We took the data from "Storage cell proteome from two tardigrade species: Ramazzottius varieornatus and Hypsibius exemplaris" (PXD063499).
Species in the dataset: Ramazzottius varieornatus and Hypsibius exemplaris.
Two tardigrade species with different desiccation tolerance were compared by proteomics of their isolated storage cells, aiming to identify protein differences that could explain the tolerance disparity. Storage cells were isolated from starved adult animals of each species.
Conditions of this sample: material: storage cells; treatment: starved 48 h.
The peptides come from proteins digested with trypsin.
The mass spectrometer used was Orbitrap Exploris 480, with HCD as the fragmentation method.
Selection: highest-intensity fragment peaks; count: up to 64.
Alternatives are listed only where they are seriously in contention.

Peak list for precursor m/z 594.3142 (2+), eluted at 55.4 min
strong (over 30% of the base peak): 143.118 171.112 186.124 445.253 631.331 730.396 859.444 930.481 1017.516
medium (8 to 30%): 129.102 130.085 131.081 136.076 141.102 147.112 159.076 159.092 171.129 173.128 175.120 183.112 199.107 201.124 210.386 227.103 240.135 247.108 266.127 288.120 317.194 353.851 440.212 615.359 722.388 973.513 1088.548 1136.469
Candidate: VASAEVWQAAR (99%)
Calculated mass: 1186.6095 Da
Bonds covered: 9 of 10
Source protein: TIP41-like protein (RvY_18559-1, A0A1D1W676)
Species: Ramazzottius varieornatus
Observed mass: 1186.614 Da
Matched peaks:
m/z 131.081: internal AS-28
m/z 143.118: a2
m/z 159.076: internal AS
m/z 159.092: imm(W)
m/z 171.112: b2
m/z 175.120: y1
m/z 240.135: b3-18
m/z 288.120: internal SAE
m/z 317.194: y3
m/z 440.212: b5-18
m/z 445.253: y4
m/z 631.331: y5
m/z 730.396: y6
m/z 859.444: y7
m/z 930.481: y8
m/z 1017.516: y9
m/z 1088.548: y10